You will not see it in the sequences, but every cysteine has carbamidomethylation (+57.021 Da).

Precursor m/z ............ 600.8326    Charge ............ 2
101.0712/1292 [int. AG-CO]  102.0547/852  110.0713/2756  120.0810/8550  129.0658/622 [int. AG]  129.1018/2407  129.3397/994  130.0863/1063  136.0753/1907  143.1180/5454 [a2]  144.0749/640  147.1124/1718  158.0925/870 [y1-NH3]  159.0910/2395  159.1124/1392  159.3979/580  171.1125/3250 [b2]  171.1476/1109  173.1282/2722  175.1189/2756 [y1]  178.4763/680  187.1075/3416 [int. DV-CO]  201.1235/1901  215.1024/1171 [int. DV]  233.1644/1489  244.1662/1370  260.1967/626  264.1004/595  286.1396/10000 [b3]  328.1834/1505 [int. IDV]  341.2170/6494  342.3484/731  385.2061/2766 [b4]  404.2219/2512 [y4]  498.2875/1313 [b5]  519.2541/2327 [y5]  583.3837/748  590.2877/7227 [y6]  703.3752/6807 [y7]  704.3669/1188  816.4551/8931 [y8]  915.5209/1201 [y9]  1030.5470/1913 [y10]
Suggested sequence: GIDVLIADTAGR
Certainty: very strong
Calculated monoisotopic mass: 1199.6510 Da
Share of listed intensity explained: 59%
Neutral mass: 1199.651 Da

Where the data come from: The enzyme used for digestion was trypsin. Instrument used: Orbitrap Fusion. Fragment peaks have been charge-reduced to 1+ wherever their charge could be determined.